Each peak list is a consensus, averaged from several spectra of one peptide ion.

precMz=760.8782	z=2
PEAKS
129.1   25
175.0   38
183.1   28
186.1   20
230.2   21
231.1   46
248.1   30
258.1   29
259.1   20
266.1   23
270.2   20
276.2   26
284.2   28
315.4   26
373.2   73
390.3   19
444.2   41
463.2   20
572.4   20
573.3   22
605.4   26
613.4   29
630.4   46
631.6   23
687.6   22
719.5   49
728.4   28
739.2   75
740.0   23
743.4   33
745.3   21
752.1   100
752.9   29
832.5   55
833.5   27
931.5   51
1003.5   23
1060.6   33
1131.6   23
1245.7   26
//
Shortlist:
#1 QFNAEVLNTGYHK	0.99
Modifications: none | Formula: C68H101N19O21 | Monoisotopic mass: 1519.7419 Da | Matched intensity: 53% | Backbone bonds with an ion: 8 of 12 | Order not fixed by the main ion series: Q1-F2, T9-Y11, H12-K13
What each peak is:
| m/z | ion |
|---|---|
| 284.2 | y2 |
| 605.4 | y5 |
| 719.5 | y6 |
| 832.5 | y7 |
| 931.5 | y8 |
| 1060.6 | y9 |
| 1131.6 | y10 |
| 1245.7 | y11 |
| 276.2 | b2 |
| 390.3 | b3 |
| 129.1 | y1-H2O |
| 258.1 | b2-H2O |
| 373.2 | b3-NH3 |
| 444.2 | b4-NH3 |
| 572.4 | b5-H2O |
| 573.3 | b5-NH3 |
| 248.1 | a2 |
| 752.1 | p-H2O++ |
| 833.5 | y7 13C |

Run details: Taxon: Zea mays. The fragments were produced by HCD. Low-resolution MS/MS; allow 0.5 m/z on fragment masses.